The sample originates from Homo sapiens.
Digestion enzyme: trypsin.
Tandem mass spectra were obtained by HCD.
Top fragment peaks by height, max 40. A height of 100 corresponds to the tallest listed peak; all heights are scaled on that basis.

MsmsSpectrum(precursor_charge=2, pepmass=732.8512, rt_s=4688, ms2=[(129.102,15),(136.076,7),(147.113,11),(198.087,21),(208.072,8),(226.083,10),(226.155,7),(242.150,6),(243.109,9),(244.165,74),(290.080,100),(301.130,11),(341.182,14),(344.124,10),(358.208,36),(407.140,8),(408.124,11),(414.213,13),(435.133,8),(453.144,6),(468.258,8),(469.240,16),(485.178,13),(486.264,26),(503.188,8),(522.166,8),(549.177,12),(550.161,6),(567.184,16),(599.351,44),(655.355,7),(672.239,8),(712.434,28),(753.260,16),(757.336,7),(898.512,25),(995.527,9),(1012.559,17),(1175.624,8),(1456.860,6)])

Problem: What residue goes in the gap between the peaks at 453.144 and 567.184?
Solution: A residue mass of 114.043, that of asparagine (N), matches the observed gap of 114.040.

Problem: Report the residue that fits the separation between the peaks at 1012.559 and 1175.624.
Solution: The residue matching the gap of 163.065 is tyrosine (Y), residue mass 163.063.

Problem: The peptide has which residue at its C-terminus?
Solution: The residue is lysine (K).

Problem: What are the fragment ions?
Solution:
147.11: y1+
244.17: y2+
358.21: y3+
486.26: y4+
599.35: y5+
712.43: y6+
898.51: y7+
1012.56: y8+
1175.62: y9+
290.08: b2+
453.14: b3+
567.18: b4+
753.26: b5+
129.10: y1-H2O+
226.16: y2-H2O+
341.18: y3-NH3+
468.26: y4-H2O+
469.24: y4-NH3+
995.53: y8-NH3+
435.13: b3-H2O+
549.18: b4-H2O+
550.16: b4-NH3+
242.15: LQ internal
243.11: QN internal
301.13: NW internal
414.21: NWL internal
136.08: imm Y

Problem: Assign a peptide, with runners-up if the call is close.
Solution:
* [Carbamyl]-N[Deamidated]MYNWLLQNPK	99%

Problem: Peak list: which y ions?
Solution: y1, y2, y3, y4, y5, y6, y7, y8 and y9.

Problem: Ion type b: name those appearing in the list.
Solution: b2, b3, b4 and b5.

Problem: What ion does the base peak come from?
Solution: mz=290.080; ion=b2+; description=the first 2 residues (NM), charge 1+

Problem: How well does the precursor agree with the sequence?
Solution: Calculated m/z 732.8506 implies an error of +0.8 ppm.